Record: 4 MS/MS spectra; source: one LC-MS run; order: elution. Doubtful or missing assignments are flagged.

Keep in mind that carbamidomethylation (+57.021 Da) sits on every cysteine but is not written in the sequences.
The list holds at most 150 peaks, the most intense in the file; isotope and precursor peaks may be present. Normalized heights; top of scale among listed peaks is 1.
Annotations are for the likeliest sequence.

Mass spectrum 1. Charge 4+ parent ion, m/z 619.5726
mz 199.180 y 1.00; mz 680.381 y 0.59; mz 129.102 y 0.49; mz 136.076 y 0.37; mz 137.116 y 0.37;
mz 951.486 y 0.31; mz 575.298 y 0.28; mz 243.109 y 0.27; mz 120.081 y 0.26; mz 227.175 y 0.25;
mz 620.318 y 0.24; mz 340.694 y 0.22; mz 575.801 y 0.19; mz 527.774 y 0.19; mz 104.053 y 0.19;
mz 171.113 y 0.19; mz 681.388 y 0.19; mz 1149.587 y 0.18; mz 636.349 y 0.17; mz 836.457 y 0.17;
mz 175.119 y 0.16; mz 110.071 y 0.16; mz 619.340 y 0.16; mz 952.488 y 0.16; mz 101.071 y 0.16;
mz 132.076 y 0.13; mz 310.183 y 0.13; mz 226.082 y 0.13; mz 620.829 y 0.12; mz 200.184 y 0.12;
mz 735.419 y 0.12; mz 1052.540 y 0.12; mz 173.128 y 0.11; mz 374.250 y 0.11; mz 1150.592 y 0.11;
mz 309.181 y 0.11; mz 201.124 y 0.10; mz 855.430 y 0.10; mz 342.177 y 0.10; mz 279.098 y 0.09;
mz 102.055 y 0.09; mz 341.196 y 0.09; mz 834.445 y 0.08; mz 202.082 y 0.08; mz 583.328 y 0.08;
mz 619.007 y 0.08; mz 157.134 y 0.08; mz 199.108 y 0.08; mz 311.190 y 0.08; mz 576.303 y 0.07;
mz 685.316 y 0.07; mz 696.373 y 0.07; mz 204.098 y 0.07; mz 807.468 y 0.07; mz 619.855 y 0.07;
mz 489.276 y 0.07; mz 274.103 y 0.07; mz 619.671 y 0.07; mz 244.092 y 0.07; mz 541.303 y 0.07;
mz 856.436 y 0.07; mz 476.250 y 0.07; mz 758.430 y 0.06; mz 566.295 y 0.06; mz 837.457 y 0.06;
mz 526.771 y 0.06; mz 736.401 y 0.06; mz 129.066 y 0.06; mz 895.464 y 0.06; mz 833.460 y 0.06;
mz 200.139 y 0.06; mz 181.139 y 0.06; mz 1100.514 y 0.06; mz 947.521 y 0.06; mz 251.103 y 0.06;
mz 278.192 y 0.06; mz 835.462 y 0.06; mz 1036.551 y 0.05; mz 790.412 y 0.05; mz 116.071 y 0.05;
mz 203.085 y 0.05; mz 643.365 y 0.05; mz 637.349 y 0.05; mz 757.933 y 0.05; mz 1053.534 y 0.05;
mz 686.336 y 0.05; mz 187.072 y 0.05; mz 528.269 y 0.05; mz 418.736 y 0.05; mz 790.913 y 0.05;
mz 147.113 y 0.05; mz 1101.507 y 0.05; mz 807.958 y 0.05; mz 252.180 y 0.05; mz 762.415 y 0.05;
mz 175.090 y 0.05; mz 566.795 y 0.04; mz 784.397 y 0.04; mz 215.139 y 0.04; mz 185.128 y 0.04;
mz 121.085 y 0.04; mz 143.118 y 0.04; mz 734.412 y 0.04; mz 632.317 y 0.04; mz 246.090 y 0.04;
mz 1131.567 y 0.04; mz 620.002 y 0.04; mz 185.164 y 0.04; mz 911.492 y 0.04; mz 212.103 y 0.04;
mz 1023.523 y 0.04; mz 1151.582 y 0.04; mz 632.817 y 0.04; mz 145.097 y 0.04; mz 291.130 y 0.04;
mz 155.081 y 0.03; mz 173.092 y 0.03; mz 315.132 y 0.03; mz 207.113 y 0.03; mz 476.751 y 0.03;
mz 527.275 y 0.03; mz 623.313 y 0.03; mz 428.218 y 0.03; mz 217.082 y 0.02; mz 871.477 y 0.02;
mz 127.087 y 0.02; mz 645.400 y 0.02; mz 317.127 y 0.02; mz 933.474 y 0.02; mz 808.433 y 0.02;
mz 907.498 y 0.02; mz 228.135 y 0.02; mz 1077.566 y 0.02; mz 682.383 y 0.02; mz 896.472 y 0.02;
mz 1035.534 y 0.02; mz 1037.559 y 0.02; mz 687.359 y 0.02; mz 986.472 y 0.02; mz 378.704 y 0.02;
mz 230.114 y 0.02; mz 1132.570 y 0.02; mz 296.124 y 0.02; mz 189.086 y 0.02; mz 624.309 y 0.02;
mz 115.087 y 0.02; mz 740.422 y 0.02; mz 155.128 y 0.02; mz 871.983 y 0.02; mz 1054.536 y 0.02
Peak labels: 175.119 = y1 +R | 374.250 = y3 +AK | 489.276 = y4 +D | 636.349 = y5 +F | 735.419 = y6 +V | 836.457 = y7 +T | 418.736 = y7 2+ | 951.486 = y8 +N[Deamidated] | 476.250 = y8 2+ | 1052.540 = y9 +T | 526.771 = y9 2+ | 1149.587 = y10 +P | 575.298 = y10 2+ | 632.317 = y11 2+ +N | 227.175 = b2 +LI | 541.303 = b6 | 911.492 = b9 +KNQ | 933.474 = y8-H2O | 1131.567 = y10-H2O | 566.295 = y10-H2O 2+ | 623.313 = y11-H2O 2+ | 199.180 = a2 | 244.092 = GDA internal | 315.132 = GDAA internal | 317.127 = AMN internal | 342.177 = NQV internal | 101.071 = immonium Q | 104.053 = immonium M | 120.081 = immonium F | 121.085 = immonium F iso1 | 200.184 = a2 iso1 | 476.751 = y8 2+ iso1 | 527.275 = y9 2+ iso1 | 566.795 = y10-H2O 2+ iso1 | 575.801 = y10 2+ iso1 | 576.303 = y10 2+ iso2 | 632.817 = y11 2+ iso1 | 637.349 = y5 iso1 | 837.457 = y7 iso1 | 952.488 = y8 iso1 | 1053.534 = y9 iso1 | 1054.536 = y9 iso2 | 1132.570 = y10-H2O iso1 | 1150.592 = y10 iso1
Peptide call: LIGDAAKNQVAMNPTN[Deamidated]TVFDAKR - very strong, 99%

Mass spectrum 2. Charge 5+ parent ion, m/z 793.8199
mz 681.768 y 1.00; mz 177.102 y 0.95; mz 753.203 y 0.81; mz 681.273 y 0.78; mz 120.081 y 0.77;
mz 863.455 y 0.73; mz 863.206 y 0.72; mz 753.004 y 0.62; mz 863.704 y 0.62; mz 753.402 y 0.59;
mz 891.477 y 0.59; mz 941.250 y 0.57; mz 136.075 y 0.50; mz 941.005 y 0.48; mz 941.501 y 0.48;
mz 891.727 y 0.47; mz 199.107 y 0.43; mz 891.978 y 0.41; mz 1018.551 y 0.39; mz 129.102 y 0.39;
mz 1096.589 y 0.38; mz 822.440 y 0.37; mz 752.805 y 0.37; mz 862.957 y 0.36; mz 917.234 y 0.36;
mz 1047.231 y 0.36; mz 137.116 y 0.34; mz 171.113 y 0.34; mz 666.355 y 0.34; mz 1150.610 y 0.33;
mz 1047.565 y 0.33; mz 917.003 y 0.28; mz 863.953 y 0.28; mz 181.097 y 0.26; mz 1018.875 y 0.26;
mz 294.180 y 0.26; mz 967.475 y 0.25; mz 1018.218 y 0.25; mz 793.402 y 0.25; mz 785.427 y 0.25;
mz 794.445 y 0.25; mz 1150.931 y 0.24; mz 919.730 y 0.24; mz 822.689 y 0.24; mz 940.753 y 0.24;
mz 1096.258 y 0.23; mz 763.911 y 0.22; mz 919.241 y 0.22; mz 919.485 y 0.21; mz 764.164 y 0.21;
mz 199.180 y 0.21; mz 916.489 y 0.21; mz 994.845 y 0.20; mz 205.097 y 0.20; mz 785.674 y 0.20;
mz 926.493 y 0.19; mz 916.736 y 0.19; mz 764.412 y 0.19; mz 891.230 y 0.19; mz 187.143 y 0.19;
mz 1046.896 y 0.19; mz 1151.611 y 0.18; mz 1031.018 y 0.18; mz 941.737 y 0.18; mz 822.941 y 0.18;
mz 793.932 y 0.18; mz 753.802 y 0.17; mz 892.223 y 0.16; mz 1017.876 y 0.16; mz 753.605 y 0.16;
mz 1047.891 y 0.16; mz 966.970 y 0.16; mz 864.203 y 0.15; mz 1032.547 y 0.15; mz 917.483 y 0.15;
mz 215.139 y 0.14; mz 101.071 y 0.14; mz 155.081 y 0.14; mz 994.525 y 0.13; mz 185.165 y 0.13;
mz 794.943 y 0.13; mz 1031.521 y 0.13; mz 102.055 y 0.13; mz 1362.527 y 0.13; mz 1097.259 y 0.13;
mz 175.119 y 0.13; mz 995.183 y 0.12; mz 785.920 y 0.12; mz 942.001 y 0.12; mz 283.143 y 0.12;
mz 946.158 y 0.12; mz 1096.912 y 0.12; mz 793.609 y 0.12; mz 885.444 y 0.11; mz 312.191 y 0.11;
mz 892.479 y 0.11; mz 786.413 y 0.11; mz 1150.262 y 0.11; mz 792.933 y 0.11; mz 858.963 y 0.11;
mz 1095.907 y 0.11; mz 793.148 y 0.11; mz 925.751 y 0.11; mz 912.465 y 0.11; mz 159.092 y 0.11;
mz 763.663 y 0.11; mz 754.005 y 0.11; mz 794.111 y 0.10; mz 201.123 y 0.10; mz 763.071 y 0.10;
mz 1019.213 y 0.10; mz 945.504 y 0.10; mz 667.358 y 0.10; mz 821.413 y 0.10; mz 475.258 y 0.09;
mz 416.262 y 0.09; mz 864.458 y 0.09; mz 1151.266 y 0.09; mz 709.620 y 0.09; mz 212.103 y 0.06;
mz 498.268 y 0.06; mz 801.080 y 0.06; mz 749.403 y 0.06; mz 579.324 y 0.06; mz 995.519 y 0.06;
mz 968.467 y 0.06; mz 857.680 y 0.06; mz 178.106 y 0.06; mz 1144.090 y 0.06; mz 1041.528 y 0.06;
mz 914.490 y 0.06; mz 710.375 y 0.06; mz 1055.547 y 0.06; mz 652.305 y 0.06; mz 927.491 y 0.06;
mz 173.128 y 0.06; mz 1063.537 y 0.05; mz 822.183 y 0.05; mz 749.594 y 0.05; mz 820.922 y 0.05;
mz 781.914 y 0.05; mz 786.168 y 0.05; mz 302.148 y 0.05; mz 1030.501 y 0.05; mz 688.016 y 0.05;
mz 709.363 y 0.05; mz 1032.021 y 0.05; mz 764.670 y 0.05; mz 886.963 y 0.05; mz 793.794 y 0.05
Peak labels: 175.119 = y1 +R | 416.262 = y3 +LQ | 579.324 = y4 +Y | 666.355 = y5 +S | 926.493 = y7 +FI | 1041.528 = y8 +D | 763.911 = y12 2+ | 820.922 = y14 2+ +GG | 885.444 = y15 2+ +E | 966.970 = y16 2+ +Y | 1031.018 = y17 2+ +K | 1017.876 = y26 3+ | 1046.896 = y27 3+ +S | 1095.907 = y28 3+ +F | 1150.262 = y29 3+ +Y | 752.805 = y32 5+ +PTI | 205.097 = b2 +GF | 302.148 = b3 +P | 946.158 = b25 3+ | 498.268 = b5-H2O | 1063.537 = b10-H2O | 177.102 = a2 | 294.180 = PTI-H2O internal | 312.191 = PTI internal | 101.071 = immonium Q | 102.055 = immonium E | 120.081 = immonium F | 136.075 = immonium Y | 178.106 = a2 iso1 | 667.358 = y5 iso1 | 753.004 = y32 5+ iso1 | 753.203 = y32 5+ iso2 | 753.402 = y32 5+ iso3 | 764.412 = y12 2+ iso1 | 927.491 = y7 iso1 | 967.475 = y16 2+ iso1 | 1018.218 = y26 3+ iso1 | 1018.551 = y26 3+ iso2 | 1031.521 = y17 2+ iso1 | 1032.021 = y17 2+ iso2 | 1047.231 = y27 3+ iso1 | 1047.565 = y27 3+ iso2 | 1047.891 = y27 3+ iso3
Peptide call: GFPTIYFSPANKKLNPKKYEGGRELSDFISYLQR selected as M+1 - moderate, 80%; else GFPTIYFSPAN[Deamidated]KKLNPKKYEGGRELSDFISYLQR - very weak, 5%; else GFPTIYFSPANKKLN[Deamidated]PKKYEGGRELSDFISYLQR - very weak, 5%

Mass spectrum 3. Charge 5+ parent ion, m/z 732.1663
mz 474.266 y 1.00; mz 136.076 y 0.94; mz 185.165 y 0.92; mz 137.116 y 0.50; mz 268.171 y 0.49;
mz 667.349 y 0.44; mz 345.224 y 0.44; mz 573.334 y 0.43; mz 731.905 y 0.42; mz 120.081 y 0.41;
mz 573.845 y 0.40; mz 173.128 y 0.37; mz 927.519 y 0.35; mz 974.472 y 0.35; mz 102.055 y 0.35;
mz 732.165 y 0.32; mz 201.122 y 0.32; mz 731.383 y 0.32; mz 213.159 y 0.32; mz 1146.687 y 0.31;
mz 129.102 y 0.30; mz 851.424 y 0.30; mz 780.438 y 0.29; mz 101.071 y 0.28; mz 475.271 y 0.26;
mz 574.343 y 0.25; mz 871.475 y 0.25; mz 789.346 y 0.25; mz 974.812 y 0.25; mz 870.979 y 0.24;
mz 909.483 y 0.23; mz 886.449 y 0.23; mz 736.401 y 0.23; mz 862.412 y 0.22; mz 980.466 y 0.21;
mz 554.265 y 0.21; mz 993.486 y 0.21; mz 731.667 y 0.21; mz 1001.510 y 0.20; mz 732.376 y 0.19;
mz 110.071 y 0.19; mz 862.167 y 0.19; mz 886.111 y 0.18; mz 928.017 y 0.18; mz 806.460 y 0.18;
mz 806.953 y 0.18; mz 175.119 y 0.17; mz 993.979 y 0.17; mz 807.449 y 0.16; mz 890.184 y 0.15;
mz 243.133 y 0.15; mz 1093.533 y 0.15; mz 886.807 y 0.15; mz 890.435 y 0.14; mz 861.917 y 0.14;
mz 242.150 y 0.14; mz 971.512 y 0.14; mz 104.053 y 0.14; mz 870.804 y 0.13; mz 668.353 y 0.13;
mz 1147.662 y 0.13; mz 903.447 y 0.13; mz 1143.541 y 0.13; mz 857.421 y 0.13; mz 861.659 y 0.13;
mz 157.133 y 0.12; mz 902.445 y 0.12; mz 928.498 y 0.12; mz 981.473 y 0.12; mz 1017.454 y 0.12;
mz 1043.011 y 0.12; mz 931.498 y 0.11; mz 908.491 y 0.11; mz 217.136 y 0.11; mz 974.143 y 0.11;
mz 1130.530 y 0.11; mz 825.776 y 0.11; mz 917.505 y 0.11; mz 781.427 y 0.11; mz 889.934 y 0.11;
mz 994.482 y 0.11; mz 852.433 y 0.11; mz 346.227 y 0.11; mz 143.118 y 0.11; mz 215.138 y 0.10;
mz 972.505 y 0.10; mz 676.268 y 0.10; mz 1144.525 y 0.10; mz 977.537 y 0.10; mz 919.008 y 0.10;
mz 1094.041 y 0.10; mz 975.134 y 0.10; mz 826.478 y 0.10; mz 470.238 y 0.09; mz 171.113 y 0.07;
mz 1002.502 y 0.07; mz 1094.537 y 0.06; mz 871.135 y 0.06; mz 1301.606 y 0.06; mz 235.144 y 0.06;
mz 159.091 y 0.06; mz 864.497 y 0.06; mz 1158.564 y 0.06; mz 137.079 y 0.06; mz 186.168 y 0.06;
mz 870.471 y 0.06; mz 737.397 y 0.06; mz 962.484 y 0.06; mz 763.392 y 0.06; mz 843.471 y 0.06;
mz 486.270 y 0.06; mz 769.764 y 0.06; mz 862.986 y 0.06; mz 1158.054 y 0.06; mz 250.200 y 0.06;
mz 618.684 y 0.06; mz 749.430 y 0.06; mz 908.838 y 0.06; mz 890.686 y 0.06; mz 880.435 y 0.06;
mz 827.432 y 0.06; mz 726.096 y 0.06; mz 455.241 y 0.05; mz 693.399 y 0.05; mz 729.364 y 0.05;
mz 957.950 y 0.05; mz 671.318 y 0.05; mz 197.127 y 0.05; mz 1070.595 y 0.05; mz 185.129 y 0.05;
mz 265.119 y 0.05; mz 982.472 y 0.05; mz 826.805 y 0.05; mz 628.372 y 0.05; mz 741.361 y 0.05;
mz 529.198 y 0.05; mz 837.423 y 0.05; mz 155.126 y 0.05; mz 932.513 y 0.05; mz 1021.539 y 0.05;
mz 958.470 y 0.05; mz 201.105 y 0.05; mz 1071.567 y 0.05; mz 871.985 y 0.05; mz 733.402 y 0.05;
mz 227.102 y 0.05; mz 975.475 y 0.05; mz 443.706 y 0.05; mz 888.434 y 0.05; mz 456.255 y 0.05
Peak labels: 175.119 = y1 +R | 345.224 = y3 +GL | 474.266 = y4 +E | 573.334 = y5 +V | 736.401 = y6 +Y | 851.424 = y7 +D | 980.466 = y8 +E | 1143.541 = y9 +Y | 1301.606 = y11 +GT | 957.950 = y16 2+ | 993.486 = y17 2+ +A | 1043.011 = y18 2+ +V | 1093.533 = y19 2+ +T | 729.364 = y19 3+ | 213.159 = b2 +VL | 741.361 = b6 | 888.434 = b7 +F | 1001.510 = b8 +L | 974.143 = b25 3+ | 456.255 = y4-H2O | 185.165 = a2 | 486.270 = KNKD internal | 101.071 = immonium Q | 102.055 = immonium E | 104.053 = immonium M | 110.071 = immonium H | 120.081 = immonium F | 136.076 = immonium Y | 137.079 = immonium Y iso1 | 186.168 = a2 iso1 | 346.227 = y3 iso1 | 475.271 = y4 iso1 | 852.433 = y7 iso1 | 974.472 = b25 3+ iso1 | 974.812 = b25 3+ iso2 | 981.473 = y8 iso1 | 982.472 = y8 iso2 | 993.979 = y17 2+ iso1 | 994.482 = y17 2+ iso2 | 1094.041 = y19 2+ iso1 | 1094.537 = y19 2+ iso2
Peptide call: VLDFEHFLPMLQTVAKNKDQGTYEDYVEGLR selected as M+1 - moderate, 75%; else VLDFEHFLPMLQ[Deamidated]TVAKNKDQGTYEDYVEGLR - very weak, 15%

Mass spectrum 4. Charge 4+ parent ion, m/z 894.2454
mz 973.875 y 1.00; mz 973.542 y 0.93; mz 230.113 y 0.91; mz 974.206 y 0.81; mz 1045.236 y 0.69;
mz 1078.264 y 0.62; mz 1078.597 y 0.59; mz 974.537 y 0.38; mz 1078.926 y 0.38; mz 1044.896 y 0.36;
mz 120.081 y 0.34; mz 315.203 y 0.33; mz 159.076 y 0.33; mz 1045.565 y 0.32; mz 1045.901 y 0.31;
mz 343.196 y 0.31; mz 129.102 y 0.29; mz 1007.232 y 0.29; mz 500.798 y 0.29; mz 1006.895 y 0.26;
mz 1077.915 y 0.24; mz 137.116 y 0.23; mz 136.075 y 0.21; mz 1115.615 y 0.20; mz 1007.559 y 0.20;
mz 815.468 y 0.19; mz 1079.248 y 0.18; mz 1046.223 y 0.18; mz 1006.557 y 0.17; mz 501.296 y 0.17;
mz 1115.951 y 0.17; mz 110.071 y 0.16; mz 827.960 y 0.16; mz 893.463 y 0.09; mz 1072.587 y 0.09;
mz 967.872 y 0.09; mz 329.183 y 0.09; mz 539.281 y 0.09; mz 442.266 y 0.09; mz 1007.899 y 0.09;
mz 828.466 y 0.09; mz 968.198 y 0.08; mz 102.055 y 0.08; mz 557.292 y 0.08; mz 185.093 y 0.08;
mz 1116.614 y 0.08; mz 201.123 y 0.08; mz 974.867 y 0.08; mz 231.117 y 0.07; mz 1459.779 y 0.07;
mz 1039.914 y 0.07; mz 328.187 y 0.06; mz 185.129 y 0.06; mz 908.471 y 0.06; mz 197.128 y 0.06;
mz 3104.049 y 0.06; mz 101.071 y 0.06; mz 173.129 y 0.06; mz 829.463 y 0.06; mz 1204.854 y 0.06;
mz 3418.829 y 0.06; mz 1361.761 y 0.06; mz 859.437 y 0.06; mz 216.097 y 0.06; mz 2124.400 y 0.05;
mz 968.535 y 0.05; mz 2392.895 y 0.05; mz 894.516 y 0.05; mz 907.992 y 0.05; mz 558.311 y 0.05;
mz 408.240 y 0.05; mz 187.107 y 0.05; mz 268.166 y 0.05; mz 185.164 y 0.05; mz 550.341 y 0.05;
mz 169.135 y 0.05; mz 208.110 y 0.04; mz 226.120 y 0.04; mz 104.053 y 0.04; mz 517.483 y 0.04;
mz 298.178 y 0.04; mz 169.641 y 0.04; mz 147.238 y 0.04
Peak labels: 815.468 = y8 | 408.240 = y8 2+ | 500.798 = y10 2+ +GK | 1115.615 = y11 +D | 558.311 = y11 2+ | 827.960 = y17 2+ | 1361.761 = y27 2+ | 1459.779 = y29 2+ +PV | 973.542 = y29 3+ | 1006.557 = y30 3+ +V | 1044.896 = y31 3+ +D | 1077.915 = y32 3+ +V | 159.076 = b2 +TG | 230.113 = b3 +A | 343.196 = b4 +I | 442.266 = b5 +V | 557.292 = b6 +D | 539.281 = b6-H2O | 1072.587 = b22-NH3 2+ | 315.203 = a4 | 169.135 = VP-CO internal | 185.129 = AI internal | 197.128 = VP internal | 268.166 = GPI internal | 328.187 = IVD internal | 102.055 = immonium E | 231.117 = b3 iso1 | 501.296 = y10 2+ iso1 | 828.466 = y17 2+ iso1 | 973.875 = y29 3+ iso1 | 974.206 = y29 3+ iso2 | 974.537 = y29 3+ iso3 | 1006.895 = y30 3+ iso1 | 1007.232 = y30 3+ iso2 | 1007.559 = y30 3+ iso3 | 1045.236 = y31 3+ iso1 | 1045.565 = y31 3+ iso2 | 1045.901 = y31 3+ iso3 | 1116.614 = y11 iso1
Peptide call: TGAIVDVPVGEELLGRVVDALGNAIDGKGPIGSKTR - strong, 90%

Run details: The sample comes from Homo sapiens. The sample: material: cell lysate; method: SILAC, Q Exactive; silac pair: MCF-10A vs MCF-7. The protease used was trypsin. Fragmented using HCD.